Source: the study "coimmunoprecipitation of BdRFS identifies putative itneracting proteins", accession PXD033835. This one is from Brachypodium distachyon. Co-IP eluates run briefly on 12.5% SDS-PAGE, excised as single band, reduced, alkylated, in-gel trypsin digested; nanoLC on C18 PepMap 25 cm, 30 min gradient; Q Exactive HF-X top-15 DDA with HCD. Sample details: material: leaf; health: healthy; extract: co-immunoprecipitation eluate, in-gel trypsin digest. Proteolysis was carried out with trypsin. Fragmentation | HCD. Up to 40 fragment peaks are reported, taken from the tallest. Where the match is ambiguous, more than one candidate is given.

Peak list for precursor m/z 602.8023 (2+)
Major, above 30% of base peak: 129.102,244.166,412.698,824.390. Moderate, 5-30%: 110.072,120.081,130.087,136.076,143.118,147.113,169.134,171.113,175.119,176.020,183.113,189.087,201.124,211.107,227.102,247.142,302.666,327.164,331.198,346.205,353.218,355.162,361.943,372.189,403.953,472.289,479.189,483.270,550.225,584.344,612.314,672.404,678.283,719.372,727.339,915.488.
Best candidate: (-17.03)-QVGLPDEHAQK
Est. probability: 99%
Mass error: +1.4 ppm
Protein: Chloroplast inner envelope protein (LOC104583675, A0A2K2D022)
Neutral mass: 1203.590 Da
Order not fixed by the main ion series: Q1-V2, G3-L4, A9-Q10
Assigned peaks: {"y1": 147.113, "y3": 346.205, "y4": 483.270, "y5": 612.314, "y6": 727.339, "y7": 824.390, "y7(2+)": 412.698, "b2": 211.107, "y1-H2O": 129.102, "y1-NH3": 130.087, "y6-H2O(2+)": 355.162, "a2": 183.113, "int PDEH": 479.189, "int PDEHA": 550.225, "int PDEHAQ": 678.283, "imm H": 110.072}